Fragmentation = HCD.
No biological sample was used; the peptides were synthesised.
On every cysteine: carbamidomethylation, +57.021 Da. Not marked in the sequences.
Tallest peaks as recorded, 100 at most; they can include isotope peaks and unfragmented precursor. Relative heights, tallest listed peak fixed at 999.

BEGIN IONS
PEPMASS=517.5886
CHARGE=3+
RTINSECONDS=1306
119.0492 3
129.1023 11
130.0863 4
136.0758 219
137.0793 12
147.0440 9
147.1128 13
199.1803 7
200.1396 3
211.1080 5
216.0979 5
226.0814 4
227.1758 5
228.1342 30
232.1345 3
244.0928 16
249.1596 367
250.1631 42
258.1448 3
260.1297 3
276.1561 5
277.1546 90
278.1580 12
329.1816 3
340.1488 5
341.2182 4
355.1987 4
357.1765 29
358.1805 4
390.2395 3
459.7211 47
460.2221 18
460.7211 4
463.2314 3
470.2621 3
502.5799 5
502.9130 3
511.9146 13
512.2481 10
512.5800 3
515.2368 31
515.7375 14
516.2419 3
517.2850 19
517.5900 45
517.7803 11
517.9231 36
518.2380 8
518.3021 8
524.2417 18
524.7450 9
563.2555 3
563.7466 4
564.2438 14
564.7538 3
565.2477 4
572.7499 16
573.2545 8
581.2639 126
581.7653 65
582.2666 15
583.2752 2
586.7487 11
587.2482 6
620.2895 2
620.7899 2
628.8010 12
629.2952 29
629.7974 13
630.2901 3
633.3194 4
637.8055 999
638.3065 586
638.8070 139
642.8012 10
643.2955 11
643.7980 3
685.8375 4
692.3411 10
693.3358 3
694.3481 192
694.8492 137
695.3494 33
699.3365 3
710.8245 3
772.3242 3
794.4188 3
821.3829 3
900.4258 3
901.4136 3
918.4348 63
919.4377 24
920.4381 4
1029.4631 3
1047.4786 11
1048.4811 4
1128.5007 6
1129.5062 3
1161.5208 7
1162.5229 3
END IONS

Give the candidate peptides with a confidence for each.
YIINEPEKCQEK, 0.99

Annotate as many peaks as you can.
147.1128: y1, 276.1561: y2, 564.2438: y4, 692.3411: y5, 821.3829: y6, 918.4348: y7, 459.7211: y7++, 1047.4786: y8, 524.2417: y8++, 1161.5208: y9, 581.2639: y9++, 637.8055: y10++, 694.3481: y11++, 463.2314: y11+++, 277.1546: b2, 390.2395: b3, 633.3194: b5, 129.1023: y1-H2O, 130.0863: y1-NH3, 258.1448: y2-H2O, 900.4258: y7-H2O, 901.4136: y7-NH3, 1029.4631: y8-H2O, 515.2368: y8-H2O++, 572.7499: y9-NH3++, 628.8010: y10-H2O++, 685.8375: y11-NH3++, 629.2952: b10-H2O++, 249.1596: a2, 511.9146: p-NH3+++, 517.5900: p+++, 199.1803: int. II-CO, 200.1396: int. IN-CO, 216.0979: int. NE-CO, 226.0814: int. NE-H2O, 227.1758: int. II, 228.1342: int. IN, 244.0928: int. NE, 341.2182: int. IIN, 355.1987: int. PEK, 357.1765: int. INE, 470.2621: int. IINE, 772.3242: int. PEKCQE, 136.0758: imm Y, 137.0793: imm Y isotope, 250.1631: a2 isotope, 278.1580: b2 isotope, 358.1805: int. INE isotope, 460.2221: y7++ isotope, 460.7211: y7++ 2nd isotope, 512.2481: p-NH3+++ isotope, 512.5800: p-NH3+++ 2nd isotope, 515.7375: y8-H2O++ isotope, 516.2419: y8-H2O++ 2nd isotope, 517.9231: p+++ isotope, 524.7450: y8++ isotope, 565.2477: y4 isotope, 573.2545: y9-NH3++ isotope, 581.7653: y9++ isotope, 582.2666: y9++ 2nd isotope, 629.7974: b10-H2O++ isotope, 638.3065: y10++ isotope, 638.8070: y10++ 2nd isotope, 694.8492: y11++ isotope, 695.3494: y11++ 2nd isotope, 919.4377: y7 isotope, 920.4381: y7 2nd isotope, 1048.4811: y8 isotope, 1162.5229: y9 isotope